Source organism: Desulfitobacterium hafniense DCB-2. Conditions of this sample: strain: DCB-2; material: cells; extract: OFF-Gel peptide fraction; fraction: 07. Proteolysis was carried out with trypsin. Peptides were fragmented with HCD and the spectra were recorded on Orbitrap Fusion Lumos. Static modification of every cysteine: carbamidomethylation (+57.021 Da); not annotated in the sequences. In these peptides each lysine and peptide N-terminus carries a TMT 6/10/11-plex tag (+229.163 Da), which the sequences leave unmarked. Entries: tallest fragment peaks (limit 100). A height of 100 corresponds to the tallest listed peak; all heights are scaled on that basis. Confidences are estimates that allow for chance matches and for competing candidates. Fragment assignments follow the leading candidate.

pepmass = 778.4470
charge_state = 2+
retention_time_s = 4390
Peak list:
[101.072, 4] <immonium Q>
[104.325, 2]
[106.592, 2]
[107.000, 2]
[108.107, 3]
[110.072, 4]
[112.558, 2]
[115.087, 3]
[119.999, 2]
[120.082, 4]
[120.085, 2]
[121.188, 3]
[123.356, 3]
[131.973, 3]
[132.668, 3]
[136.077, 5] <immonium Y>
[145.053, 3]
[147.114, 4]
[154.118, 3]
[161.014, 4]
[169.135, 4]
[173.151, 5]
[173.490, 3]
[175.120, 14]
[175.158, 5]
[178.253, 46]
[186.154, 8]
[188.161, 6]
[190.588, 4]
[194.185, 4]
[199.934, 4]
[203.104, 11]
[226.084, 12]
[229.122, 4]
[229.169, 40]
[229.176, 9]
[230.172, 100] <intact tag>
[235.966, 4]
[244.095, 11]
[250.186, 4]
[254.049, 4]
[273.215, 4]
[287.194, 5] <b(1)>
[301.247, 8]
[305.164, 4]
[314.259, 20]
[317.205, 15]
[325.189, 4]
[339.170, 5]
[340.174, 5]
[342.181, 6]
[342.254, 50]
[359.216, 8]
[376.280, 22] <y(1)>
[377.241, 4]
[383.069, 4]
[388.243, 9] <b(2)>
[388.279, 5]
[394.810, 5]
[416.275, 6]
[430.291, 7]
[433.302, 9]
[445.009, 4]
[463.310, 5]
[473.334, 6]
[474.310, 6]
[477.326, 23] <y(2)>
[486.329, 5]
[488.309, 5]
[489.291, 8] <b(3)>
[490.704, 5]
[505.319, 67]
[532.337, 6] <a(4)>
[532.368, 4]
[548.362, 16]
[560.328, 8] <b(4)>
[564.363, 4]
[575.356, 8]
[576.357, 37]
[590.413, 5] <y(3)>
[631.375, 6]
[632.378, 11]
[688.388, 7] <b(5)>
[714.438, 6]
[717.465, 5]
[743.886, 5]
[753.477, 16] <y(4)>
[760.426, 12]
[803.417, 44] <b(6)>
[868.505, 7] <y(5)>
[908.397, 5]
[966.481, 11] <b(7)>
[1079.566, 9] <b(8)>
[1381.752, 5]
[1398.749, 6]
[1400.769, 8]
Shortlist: {"GTTAQDYLTK": "99%"}
PTMs: only the fixed ones
Elemental formula: C63[13C]8H116N14[15N]2O22
Cleavages seen: 9 of 9
Source protein: Extracellular solute-binding protein family 3 (Dhaf_4582, B8FWT5)
Neutral mass: 1554.879 Da